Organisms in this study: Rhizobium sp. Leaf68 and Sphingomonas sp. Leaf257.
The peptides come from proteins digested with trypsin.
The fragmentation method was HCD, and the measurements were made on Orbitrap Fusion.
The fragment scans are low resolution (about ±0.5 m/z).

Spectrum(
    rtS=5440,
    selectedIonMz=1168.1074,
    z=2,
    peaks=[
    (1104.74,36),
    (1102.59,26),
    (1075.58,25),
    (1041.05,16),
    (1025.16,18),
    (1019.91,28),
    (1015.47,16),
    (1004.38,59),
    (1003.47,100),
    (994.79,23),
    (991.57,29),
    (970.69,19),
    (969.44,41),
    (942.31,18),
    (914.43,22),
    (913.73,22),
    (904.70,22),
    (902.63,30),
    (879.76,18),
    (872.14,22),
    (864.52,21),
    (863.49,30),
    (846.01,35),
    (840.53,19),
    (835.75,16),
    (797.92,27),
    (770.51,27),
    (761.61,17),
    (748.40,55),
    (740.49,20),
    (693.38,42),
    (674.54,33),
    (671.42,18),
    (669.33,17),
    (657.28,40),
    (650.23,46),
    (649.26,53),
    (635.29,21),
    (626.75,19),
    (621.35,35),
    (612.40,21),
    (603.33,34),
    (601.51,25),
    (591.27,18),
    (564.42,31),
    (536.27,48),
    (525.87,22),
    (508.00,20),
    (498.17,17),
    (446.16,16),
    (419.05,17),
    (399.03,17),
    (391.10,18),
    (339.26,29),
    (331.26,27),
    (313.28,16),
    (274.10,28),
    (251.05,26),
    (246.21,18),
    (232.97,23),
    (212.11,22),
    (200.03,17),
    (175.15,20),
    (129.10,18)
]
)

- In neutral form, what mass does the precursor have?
  In daltons, 2334.200, from (m/z − 1.00728) × 2.

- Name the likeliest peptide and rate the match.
  LGLDHLVDQIEVPTETVTEAR
Estimated probability: 99%

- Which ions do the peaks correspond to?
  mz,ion
1003.47,y9
1004.38,y9 13C
748.40,b7
649.26,b6
536.27,b5
969.44,y17++
621.35,a6
863.49,b8
991.57,b9
1102.59,y10
864.52,b8 13C
175.15,y1
246.21,y2

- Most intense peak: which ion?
  m/z 1003.47 corresponds to y9, i.e. the last 9 residues (PTETVTEAR), charge 1+.

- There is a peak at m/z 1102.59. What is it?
  The identity of the m/z 1102.59 peak is y10: the last 10 residues (VPTETVTEAR), charge 1+.